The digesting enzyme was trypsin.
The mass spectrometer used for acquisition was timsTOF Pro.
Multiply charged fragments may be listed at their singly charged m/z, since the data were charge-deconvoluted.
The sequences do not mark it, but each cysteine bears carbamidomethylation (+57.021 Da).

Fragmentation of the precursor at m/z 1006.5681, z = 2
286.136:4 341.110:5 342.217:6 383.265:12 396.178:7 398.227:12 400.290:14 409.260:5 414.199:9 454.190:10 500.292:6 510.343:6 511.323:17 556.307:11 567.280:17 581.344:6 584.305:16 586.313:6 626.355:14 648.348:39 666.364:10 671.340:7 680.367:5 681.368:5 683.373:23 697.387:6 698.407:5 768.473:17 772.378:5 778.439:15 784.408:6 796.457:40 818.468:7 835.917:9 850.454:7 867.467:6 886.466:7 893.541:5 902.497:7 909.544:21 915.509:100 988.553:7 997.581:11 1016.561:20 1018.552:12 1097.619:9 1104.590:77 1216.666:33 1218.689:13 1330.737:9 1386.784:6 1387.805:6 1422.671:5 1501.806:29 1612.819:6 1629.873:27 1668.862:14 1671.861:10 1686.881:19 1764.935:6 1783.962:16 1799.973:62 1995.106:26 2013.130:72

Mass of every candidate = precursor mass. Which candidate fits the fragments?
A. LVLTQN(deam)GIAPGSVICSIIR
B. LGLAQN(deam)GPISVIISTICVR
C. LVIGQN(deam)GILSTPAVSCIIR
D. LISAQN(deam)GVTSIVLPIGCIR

Option: C; peptide: LVIGQN(deam)GILSTPAVSCIIR. The number of matched b and y ions is 3 for A, 1 for B, 17 for C and 1 for D.

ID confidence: confident
Peak identities: b4 383.27 | internal-IGQN(deam) 414.20 | b5 511.32 | b6 626.36 | y5 648.35 | b7 683.37 | b8-H2O 778.44 | b8 796.46 | y7 818.47 | b9 909.54 | y8 915.51 | y9 1016.56 | b11 1097.62 | y11 1216.67 | y13 1386.78 | y14 1501.81 | y15-NH3 1612.82 | y15 1629.87 | y16-H2O 1668.86 | y16 1686.88 | y17 1799.97